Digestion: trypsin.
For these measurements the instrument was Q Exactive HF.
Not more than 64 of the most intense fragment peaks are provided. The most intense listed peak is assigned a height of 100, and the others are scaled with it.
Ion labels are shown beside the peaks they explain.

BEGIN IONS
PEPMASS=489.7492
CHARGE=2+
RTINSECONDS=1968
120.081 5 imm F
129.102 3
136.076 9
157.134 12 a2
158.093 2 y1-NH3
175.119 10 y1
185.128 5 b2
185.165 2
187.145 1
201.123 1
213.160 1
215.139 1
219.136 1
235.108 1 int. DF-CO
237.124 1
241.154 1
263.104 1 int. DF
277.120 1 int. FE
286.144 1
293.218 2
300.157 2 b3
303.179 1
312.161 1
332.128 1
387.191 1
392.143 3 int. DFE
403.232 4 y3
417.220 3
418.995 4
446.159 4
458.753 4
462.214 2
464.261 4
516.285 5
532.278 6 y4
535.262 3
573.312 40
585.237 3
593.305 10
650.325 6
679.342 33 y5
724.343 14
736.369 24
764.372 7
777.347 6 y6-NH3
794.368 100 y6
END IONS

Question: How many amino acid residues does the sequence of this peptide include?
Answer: Number of residues: 8.

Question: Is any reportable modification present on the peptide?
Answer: None to report.

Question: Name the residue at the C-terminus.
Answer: Arginine, written R.

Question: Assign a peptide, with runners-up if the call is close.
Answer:
#1 AIDFEIDR (confidence 0.99)